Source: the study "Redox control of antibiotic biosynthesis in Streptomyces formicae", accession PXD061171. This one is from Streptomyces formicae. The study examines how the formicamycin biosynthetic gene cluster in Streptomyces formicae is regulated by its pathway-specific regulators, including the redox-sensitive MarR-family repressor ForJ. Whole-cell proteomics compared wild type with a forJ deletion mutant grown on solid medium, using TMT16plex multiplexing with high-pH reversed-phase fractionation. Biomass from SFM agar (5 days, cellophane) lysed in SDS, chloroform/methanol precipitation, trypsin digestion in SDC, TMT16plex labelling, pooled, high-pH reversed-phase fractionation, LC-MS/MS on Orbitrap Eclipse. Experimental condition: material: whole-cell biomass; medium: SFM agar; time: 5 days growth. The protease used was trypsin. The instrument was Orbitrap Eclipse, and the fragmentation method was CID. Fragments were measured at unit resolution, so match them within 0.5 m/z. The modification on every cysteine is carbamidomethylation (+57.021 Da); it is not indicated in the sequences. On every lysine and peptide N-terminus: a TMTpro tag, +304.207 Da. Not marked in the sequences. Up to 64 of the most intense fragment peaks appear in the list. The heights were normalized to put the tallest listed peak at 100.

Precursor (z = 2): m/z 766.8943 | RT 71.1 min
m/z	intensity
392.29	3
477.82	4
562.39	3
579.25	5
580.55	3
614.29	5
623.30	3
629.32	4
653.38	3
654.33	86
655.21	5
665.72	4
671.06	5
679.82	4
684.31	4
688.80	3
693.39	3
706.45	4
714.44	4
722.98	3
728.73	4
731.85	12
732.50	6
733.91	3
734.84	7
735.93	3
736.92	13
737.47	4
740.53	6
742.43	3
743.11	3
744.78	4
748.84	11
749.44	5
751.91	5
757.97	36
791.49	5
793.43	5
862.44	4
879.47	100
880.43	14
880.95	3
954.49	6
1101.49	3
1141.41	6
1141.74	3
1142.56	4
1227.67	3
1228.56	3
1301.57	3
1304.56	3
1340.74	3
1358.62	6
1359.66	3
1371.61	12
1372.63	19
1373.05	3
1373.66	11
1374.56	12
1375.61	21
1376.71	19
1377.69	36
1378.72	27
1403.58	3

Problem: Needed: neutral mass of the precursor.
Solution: It comes to 1531.774 Da, via (m/z − 1.00728) × 2.

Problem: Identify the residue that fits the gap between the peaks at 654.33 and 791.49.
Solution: For a gap of 137.16, the match is histidine (H), with residue mass 137.06.

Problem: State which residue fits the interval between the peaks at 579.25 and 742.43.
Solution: A gap of 163.18 fits tyrosine (Y), residue mass 163.06.

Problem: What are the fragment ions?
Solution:
* 579.25 = y_5
* 742.43 = y_6
* 879.47 = y_7
* 392.29 = b_1
* 654.33 = b_3
* 791.49 = b_4
* 954.49 = b_5
* 1101.49 = b_6
* 1358.62 = b_9
* 862.44 = y_7-17
* 1340.74 = b_9-18
* 757.97 = precursor-18^2+
* 655.21 = b_3 M+1
* 880.43 = y_7 M+1
* 1359.66 = b_9 M+1

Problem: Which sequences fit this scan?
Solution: SFDHYFGSLR (very strong)